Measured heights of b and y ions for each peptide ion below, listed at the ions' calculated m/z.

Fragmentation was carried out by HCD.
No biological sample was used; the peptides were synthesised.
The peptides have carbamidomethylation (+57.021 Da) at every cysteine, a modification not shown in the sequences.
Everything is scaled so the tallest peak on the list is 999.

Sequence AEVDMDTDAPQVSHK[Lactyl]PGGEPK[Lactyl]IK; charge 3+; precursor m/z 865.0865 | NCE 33
mz: 147.113 | intensity: 384 | ion: y_1
mz: 201.087 | intensity: 999 | ion: b_2
mz: 415.182 | intensity: 254 | ion: b_4
mz: 557.366 | intensity: 559 | ion: y_4
mz: 823.449 | intensity: 524 | ion: y_14^2
mz: 858.968 | intensity: 376 | ion: y_15^2
mz: 897.504 | intensity: 959 | ion: y_8
mz: 916.481 | intensity: 139 | ion: y_16^2
mz: 967.005 | intensity: 192 | ion: y_17^2
mz: 1024.518 | intensity: 258 | ion: y_18^2
mz: 1090.039 | intensity: 197 | ion: y_19^2
mz: 1097.620 | intensity: 241 | ion: y_9
mz: 1147.552 | intensity: 255 | ion: y_20^2
mz: 1197.086 | intensity: 131 | ion: y_21^2
mz: 1234.679 | intensity: 154 | ion: y_10
mz: 1321.711 | intensity: 315 | ion: y_11

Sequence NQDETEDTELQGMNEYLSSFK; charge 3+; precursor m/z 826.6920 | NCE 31
mz: 147.113 | intensity: 565 | ion: y_1
mz: 243.109 | intensity: 401 | ion: b_2
mz: 294.181 | intensity: 178 | ion: y_2
mz: 358.136 | intensity: 164 | ion: b_3
mz: 381.213 | intensity: 335 | ion: y_3
mz: 437.221 | intensity: 47 | ion: y_7^2
mz: 468.245 | intensity: 591 | ion: y_4
mz: 487.178 | intensity: 127 | ion: b_4
mz: 494.243 | intensity: 88 | ion: y_8^2
mz: 581.329 | intensity: 275 | ion: y_5
mz: 588.226 | intensity: 188 | ion: b_5
mz: 708.845 | intensity: 8 | ion: y_12^2
mz: 717.269 | intensity: 54 | ion: b_6
mz: 744.393 | intensity: 188 | ion: y_6
mz: 832.296 | intensity: 181 | ion: b_7
mz: 873.435 | intensity: 193 | ion: y_7
mz: 933.343 | intensity: 94 | ion: b_8
mz: 987.478 | intensity: 344 | ion: y_8
mz: 1062.386 | intensity: 359 | ion: b_9
mz: 1118.519 | intensity: 136 | ion: y_9
mz: 1175.540 | intensity: 999 | ion: y_10
mz: 1182.513 | intensity: 9 | ion: y_20^2
mz: 1303.599 | intensity: 146 | ion: y_11
mz: 1416.683 | intensity: 95 | ion: y_12
mz: 1491.590 | intensity: 13 | ion: b_13

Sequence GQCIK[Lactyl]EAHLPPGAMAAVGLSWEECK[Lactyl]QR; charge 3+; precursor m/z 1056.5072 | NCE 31
mz: 175.119 | intensity: 969 | ion: y_1
mz: 186.087 | intensity: 336 | ion: b_2
mz: 303.178 | intensity: 277 | ion: y_2
mz: 459.202 | intensity: 535 | ion: b_4
mz: 503.294 | intensity: 364 | ion: y_3
mz: 603.800 | intensity: 107 | ion: b_10^2
mz: 659.318 | intensity: 272 | ion: b_5
mz: 680.838 | intensity: 142 | ion: b_12^2
mz: 781.876 | intensity: 137 | ion: b_14^2
mz: 852.913 | intensity: 173 | ion: b_16^2
mz: 904.427 | intensity: 699 | ion: y_15^2
mz: 930.958 | intensity: 63 | ion: b_18^2
mz: 932.938 | intensity: 370 | ion: y_16^2
mz: 987.500 | intensity: 128 | ion: b_19^2
mz: 1107.489 | intensity: 288 | ion: y_7
mz: 1190.580 | intensity: 69 | ion: y_21^2
mz: 1255.102 | intensity: 96 | ion: y_22^2
mz: 1303.646 | intensity: 999 | ion: b_11
mz: 1333.114 | intensity: 214 | ion: b_24^2
mz: 1355.160 | intensity: 255 | ion: y_23^2
mz: 1360.668 | intensity: 34 | ion: b_12
mz: 1364.626 | intensity: 213 | ion: y_10
mz: 1807.847 | intensity: 118 | ion: y_15

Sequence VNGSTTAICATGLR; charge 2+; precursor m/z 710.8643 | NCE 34
mz: 175.119 | intensity: 576 | ion: y_1
mz: 214.119 | intensity: 349 | ion: b_2
mz: 271.140 | intensity: 172 | ion: b_3
mz: 288.203 | intensity: 83 | ion: y_2
mz: 345.224 | intensity: 152 | ion: y_3
mz: 446.272 | intensity: 260 | ion: y_4
mz: 517.309 | intensity: 198 | ion: y_5
mz: 677.340 | intensity: 999 | ion: y_6
mz: 790.424 | intensity: 933 | ion: y_7
mz: 861.461 | intensity: 840 | ion: y_8
mz: 962.509 | intensity: 910 | ion: y_9
mz: 1063.556 | intensity: 761 | ion: y_10
mz: 1150.589 | intensity: 270 | ion: y_11
mz: 1207.610 | intensity: 764 | ion: y_12
mz: 1321.653 | intensity: 119 | ion: y_13

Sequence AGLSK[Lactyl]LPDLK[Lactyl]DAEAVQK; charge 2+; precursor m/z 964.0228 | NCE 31
mz: 129.066 | intensity: 46 | ion: b_2
mz: 147.113 | intensity: 79 | ion: y_1
mz: 242.150 | intensity: 105 | ion: b_3
mz: 275.171 | intensity: 54 | ion: y_2
mz: 329.182 | intensity: 139 | ion: b_4
mz: 374.240 | intensity: 78 | ion: y_3
mz: 445.277 | intensity: 168 | ion: y_4
mz: 484.277 | intensity: 109 | ion: b_9^2
mz: 529.298 | intensity: 284 | ion: b_5
mz: 537.295 | intensity: 10 | ion: y_9^2
mz: 574.320 | intensity: 50 | ion: y_5
mz: 642.382 | intensity: 153 | ion: b_6
mz: 643.335 | intensity: 110 | ion: y_11^2
mz: 645.357 | intensity: 131 | ion: y_6
mz: 677.367 | intensity: 28 | ion: b_12^2
mz: 699.877 | intensity: 28 | ion: y_12^2
mz: 739.435 | intensity: 13 | ion: b_7
mz: 760.384 | intensity: 100 | ion: y_7
mz: 854.462 | intensity: 4 | ion: b_8
mz: 890.970 | intensity: 17 | ion: b_16^2
mz: 899.993 | intensity: 36 | ion: y_15^2
mz: 928.504 | intensity: 46 | ion: y_16^2
mz: 960.500 | intensity: 46 | ion: y_8
mz: 967.546 | intensity: 6 | ion: b_9
mz: 1073.584 | intensity: 38 | ion: y_9
mz: 1188.611 | intensity: 58 | ion: y_10
mz: 1285.663 | intensity: 999 | ion: y_11
mz: 1353.726 | intensity: 22 | ion: b_12
mz: 1398.747 | intensity: 144 | ion: y_12
mz: 1598.864 | intensity: 7 | ion: y_13

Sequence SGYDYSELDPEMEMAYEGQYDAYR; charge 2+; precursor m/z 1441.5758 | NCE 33
mz: 145.061 | intensity: 86 | ion: b_2
mz: 175.119 | intensity: 167 | ion: y_1
mz: 338.182 | intensity: 96 | ion: y_2
mz: 409.219 | intensity: 505 | ion: y_3
mz: 423.151 | intensity: 304 | ion: b_4
mz: 524.246 | intensity: 112 | ion: y_4
mz: 586.214 | intensity: 90 | ion: b_5
mz: 687.310 | intensity: 102 | ion: y_5
mz: 872.390 | intensity: 462 | ion: y_7
mz: 915.373 | intensity: 87 | ion: b_8
mz: 1001.432 | intensity: 260 | ion: y_8
mz: 1164.496 | intensity: 394 | ion: y_9
mz: 1235.533 | intensity: 355 | ion: y_10
mz: 1366.573 | intensity: 314 | ion: y_11
mz: 1495.616 | intensity: 172 | ion: y_12
mz: 1626.656 | intensity: 208 | ion: y_13
mz: 1852.752 | intensity: 999 | ion: y_15
mz: 1967.779 | intensity: 127 | ion: y_16

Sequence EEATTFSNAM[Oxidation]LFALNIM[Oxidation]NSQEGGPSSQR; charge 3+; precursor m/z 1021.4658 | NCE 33
mz: 175.119 | intensity: 265 | ion: y_1
mz: 259.092 | intensity: 160 | ion: b_2
mz: 303.178 | intensity: 175 | ion: y_2
mz: 330.130 | intensity: 109 | ion: b_3
mz: 390.210 | intensity: 217 | ion: y_3
mz: 431.177 | intensity: 35 | ion: b_4
mz: 477.242 | intensity: 46 | ion: y_4
mz: 532.225 | intensity: 26 | ion: b_5
mz: 574.294 | intensity: 448 | ion: y_5
mz: 631.316 | intensity: 323 | ion: y_6
mz: 679.293 | intensity: 54 | ion: b_6
mz: 688.337 | intensity: 999 | ion: y_7
mz: 817.380 | intensity: 609 | ion: y_8
mz: 817.384 | intensity: 609 | ion: y_15^2
mz: 945.438 | intensity: 335 | ion: y_9
mz: 951.405 | intensity: 85 | ion: b_9
mz: 1032.470 | intensity: 427 | ion: y_10
mz: 1098.441 | intensity: 111 | ion: b_10
mz: 1146.513 | intensity: 641 | ion: y_11
mz: 1211.525 | intensity: 112 | ion: b_11
mz: 1293.549 | intensity: 437 | ion: y_12
mz: 1406.633 | intensity: 146 | ion: y_13
mz: 1520.676 | intensity: 180 | ion: y_14
mz: 1633.760 | intensity: 47 | ion: y_15

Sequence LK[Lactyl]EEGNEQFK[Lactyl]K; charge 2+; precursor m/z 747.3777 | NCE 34
mz: 147.113 | intensity: 242 | ion: y_1
mz: 314.207 | intensity: 662 | ion: b_2
mz: 347.229 | intensity: 436 | ion: y_2
mz: 443.250 | intensity: 206 | ion: b_3
mz: 494.297 | intensity: 278 | ion: y_3
mz: 572.293 | intensity: 43 | ion: b_4
mz: 622.356 | intensity: 158 | ion: y_4
mz: 690.836 | intensity: 34 | ion: y_10^2
mz: 751.398 | intensity: 101 | ion: y_5
mz: 865.441 | intensity: 78 | ion: y_6
mz: 922.463 | intensity: 499 | ion: y_7
mz: 1051.505 | intensity: 564 | ion: y_8
mz: 1180.548 | intensity: 999 | ion: y_9
mz: 1380.664 | intensity: 61 | ion: y_10

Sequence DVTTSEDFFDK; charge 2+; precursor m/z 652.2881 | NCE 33
mz: 147.113 | intensity: 999 | ion: y_1
mz: 215.103 | intensity: 688 | ion: b_2
mz: 262.140 | intensity: 184 | ion: y_2
mz: 316.150 | intensity: 206 | ion: b_3
mz: 409.208 | intensity: 349 | ion: y_3
mz: 556.277 | intensity: 306 | ion: y_4
mz: 800.346 | intensity: 175 | ion: y_6
mz: 887.378 | intensity: 645 | ion: y_7
mz: 988.426 | intensity: 407 | ion: y_8
mz: 1089.474 | intensity: 618 | ion: y_9

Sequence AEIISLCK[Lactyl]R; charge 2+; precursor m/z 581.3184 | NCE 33
mz: 175.119 | intensity: 181 | ion: y_1
mz: 201.087 | intensity: 999 | ion: b_2
mz: 314.171 | intensity: 499 | ion: b_3
mz: 375.235 | intensity: 68 | ion: y_2
mz: 427.255 | intensity: 25 | ion: b_4
mz: 514.287 | intensity: 16 | ion: b_5
mz: 735.382 | intensity: 12 | ion: y_5
mz: 787.402 | intensity: 20 | ion: b_7

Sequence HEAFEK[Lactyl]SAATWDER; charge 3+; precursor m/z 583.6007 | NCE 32
mz: 175.119 | intensity: 571 | ion: y_1
mz: 210.098 | intensity: 30 | ion: y_3^2
mz: 267.109 | intensity: 506 | ion: b_2
mz: 303.138 | intensity: 61 | ion: y_4^2
mz: 304.162 | intensity: 955 | ion: y_2
mz: 338.146 | intensity: 237 | ion: b_3
mz: 353.661 | intensity: 54 | ion: y_5^2
mz: 407.690 | intensity: 177 | ion: b_6^2
mz: 419.188 | intensity: 290 | ion: y_3
mz: 451.206 | intensity: 133 | ion: b_7^2
mz: 468.215 | intensity: 18 | ion: y_8^2
mz: 485.214 | intensity: 387 | ion: b_4
mz: 486.725 | intensity: 56 | ion: b_8^2
mz: 522.243 | intensity: 63 | ion: b_9^2
mz: 605.268 | intensity: 460 | ion: y_4
mz: 614.257 | intensity: 648 | ion: b_5
mz: 706.315 | intensity: 861 | ion: y_5
mz: 706.328 | intensity: 861 | ion: y_11^2
mz: 777.353 | intensity: 999 | ion: y_6
mz: 806.368 | intensity: 9 | ion: y_13^2
mz: 814.373 | intensity: 318 | ion: b_6
mz: 848.390 | intensity: 437 | ion: y_7
mz: 901.405 | intensity: 201 | ion: b_7
mz: 935.422 | intensity: 400 | ion: y_8
mz: 972.442 | intensity: 114 | ion: b_8
mz: 1043.479 | intensity: 111 | ion: b_9
mz: 1264.580 | intensity: 3 | ion: y_10

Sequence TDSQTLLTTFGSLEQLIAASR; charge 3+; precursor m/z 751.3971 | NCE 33
mz: 175.119 | intensity: 999 | ion: y_1
mz: 217.082 | intensity: 128 | ion: b_2
mz: 262.151 | intensity: 91 | ion: y_2
mz: 333.188 | intensity: 184 | ion: y_3
mz: 404.225 | intensity: 447 | ion: y_4
mz: 517.309 | intensity: 449 | ion: y_5
mz: 533.220 | intensity: 75 | ion: b_5
mz: 630.393 | intensity: 265 | ion: y_6
mz: 646.304 | intensity: 101 | ion: b_6
mz: 758.452 | intensity: 287 | ion: y_7
mz: 759.388 | intensity: 55 | ion: b_7
mz: 887.495 | intensity: 373 | ion: y_8
mz: 1000.579 | intensity: 135 | ion: y_9
mz: 1087.611 | intensity: 108 | ion: y_10
mz: 1144.632 | intensity: 198 | ion: y_11
mz: 1291.700 | intensity: 75 | ion: y_12

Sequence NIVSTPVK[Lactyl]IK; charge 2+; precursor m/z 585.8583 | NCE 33
mz: 147.113 | intensity: 117 | ion: y_1
mz: 228.134 | intensity: 823 | ion: b_2
mz: 260.197 | intensity: 46 | ion: y_2
mz: 327.203 | intensity: 187 | ion: b_3
mz: 328.721 | intensity: 30 | ion: y_5^2
mz: 414.235 | intensity: 26 | ion: b_4
mz: 456.263 | intensity: 24 | ion: b_8^2
mz: 460.313 | intensity: 233 | ion: y_3
mz: 656.434 | intensity: 608 | ion: y_5
mz: 757.482 | intensity: 206 | ion: y_6
mz: 844.514 | intensity: 750 | ion: y_7
mz: 943.582 | intensity: 999 | ion: y_8

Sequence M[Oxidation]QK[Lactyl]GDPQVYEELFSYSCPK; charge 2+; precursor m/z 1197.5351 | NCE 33
mz: 147.113 | intensity: 92 | ion: y_1
mz: 244.166 | intensity: 578 | ion: y_2
mz: 276.101 | intensity: 660 | ion: b_2
mz: 476.217 | intensity: 999 | ion: b_3
mz: 533.239 | intensity: 81 | ion: b_4
mz: 648.266 | intensity: 755 | ion: b_5
mz: 873.377 | intensity: 96 | ion: b_7
mz: 972.445 | intensity: 215 | ion: b_8
mz: 1059.988 | intensity: 60 | ion: y_17^2
mz: 1135.509 | intensity: 75 | ion: b_9
mz: 1918.853 | intensity: 68 | ion: y_16